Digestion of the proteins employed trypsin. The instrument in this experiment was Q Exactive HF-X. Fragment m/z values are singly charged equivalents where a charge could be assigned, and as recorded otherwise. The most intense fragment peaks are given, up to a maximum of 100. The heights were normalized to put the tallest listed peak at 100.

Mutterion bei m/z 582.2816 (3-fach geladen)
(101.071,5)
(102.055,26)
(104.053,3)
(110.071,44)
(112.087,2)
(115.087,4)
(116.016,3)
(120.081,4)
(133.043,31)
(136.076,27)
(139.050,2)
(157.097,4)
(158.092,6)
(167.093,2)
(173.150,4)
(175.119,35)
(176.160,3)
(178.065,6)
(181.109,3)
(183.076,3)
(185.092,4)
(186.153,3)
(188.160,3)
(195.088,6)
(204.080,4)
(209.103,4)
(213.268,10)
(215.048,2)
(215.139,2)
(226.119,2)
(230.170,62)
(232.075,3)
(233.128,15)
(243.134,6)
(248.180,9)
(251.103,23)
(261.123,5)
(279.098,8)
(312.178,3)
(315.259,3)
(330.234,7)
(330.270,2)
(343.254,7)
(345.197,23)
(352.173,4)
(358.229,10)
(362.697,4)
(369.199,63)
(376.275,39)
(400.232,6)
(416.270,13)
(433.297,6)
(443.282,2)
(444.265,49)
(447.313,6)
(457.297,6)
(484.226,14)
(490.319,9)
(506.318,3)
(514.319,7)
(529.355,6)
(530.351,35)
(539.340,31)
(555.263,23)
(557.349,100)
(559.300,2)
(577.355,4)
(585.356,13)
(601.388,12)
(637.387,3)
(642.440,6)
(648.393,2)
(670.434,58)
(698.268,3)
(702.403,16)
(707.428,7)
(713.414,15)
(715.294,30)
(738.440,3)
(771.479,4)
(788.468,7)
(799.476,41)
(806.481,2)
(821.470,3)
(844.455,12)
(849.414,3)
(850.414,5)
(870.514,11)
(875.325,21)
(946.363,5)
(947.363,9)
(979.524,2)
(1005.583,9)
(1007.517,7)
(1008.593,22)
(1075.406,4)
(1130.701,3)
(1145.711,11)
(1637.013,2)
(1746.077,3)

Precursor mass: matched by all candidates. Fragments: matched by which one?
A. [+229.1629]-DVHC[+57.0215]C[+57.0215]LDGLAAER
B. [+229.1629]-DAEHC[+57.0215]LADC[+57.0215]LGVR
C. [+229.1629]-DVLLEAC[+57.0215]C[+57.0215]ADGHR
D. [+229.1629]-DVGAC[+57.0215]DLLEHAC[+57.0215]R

C
Matched b and y fragment ions: 4 for A, 2 for B, 15 for C and 3 for D.

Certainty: 99%
Matched peaks:
557.35: b(3)+
369.20: y(3)+
230.17: tag ion
670.43: b(4)+
444.27: b(2)+
110.07: imm H
799.48: b(5)+
175.12: y(1)+
133.04: imm C(cam)
539.34: b(3)-H2O+
715.29: y(6)+
102.06: imm E
345.20: b(1)+
555.26: y(5)+
875.33: y(7)+
484.23: y(4)+
416.27: a(2)+
870.51: b(6)+
529.36: a(3)+
195.09: internal GH
243.13: internal LE
642.44: a(4)+
158.09: y(1)-NH3+
946.36: y(8)+
204.08: internal AC[+57.0215]-CO
771.48: a(5)+
1075.41: y(9)+
352.17: y(3)-NH3+
312.18: y(2)+
232.08: internal AC[+57.0215]
698.27: y(6)-NH3+
167.09: internal GH-CO
215.14: internal LE-CO
112.09: imm R-NH3